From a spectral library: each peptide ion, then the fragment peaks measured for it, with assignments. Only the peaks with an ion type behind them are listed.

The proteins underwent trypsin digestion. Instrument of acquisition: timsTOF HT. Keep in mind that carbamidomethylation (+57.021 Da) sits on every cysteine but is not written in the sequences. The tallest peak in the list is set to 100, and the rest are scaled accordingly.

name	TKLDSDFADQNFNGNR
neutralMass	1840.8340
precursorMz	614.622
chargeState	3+
|Product m/z|rel. int. %|Annotation|
|:---|:---|:---|
|346.183|29|y3|
|443.198|23|y4-NH3|
|458.255|26|b4|
|460.225|84|y4|
|488.224|16|b9-H2O++|
|497.230|18|b9++|
|607.289|74|y5|
|609.275|33|b11-H2O++|
|618.279|15|b11++|
|660.325|34|b6|
|691.814|17|b12++|
|704.311|20|y6-NH3|
|721.338|100|y6|
|807.386|44|b7|
|832.367|39|y7-NH3|
|849.394|37|y7|
|878.430|24|b8|
|947.402|28|y8-NH3|
|964.423|26|y8|
|993.459|25|b9|
|1018.433|23|y9-NH3|
Conf.: 99%

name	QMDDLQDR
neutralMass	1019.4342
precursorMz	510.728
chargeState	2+
|Product m/z|rel. int. %|Annotation|
|:---|:---|:---|
|243.080|2|b2-NH3|
|290.146|10|y2|
|358.108|10|b3-NH3|
|401.178|10|y3-NH3|
|418.206|34|y3|
|472.149|7|b4-H2O|
|473.132|15|b4-NH3|
|531.287|46|y4|
|585.232|6|b5-H2O|
|629.289|4|y5-NH3|
|646.317|40|y5|
|743.335|6|y6-H2O|
|744.314|5|y6-NH3|
|761.342|100|y6|
|892.385|18|y7|
|1020.447|3|precursor|
Conf.: 99%

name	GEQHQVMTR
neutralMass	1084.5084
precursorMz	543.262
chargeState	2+
|Product m/z|rel. int. %|Annotation|
|:---|:---|:---|
|407.207|4|y3|
|424.196|1|a4|
|452.192|2|b4|
|506.276|9|y4|
|534.257|1|precursor-H2O++|
|580.247|4|b5|
|616.327|2|y5-H2O|
|617.308|2|y5-NH3|
|634.336|18|y5|
|679.309|2|b6|
|771.393|22|y6|
|810.362|2|b7|
|881.432|16|y7-H2O|
|899.455|9|y7|
|1028.496|1|y8|
|1085.520|100|precursor|
Conf.: 99%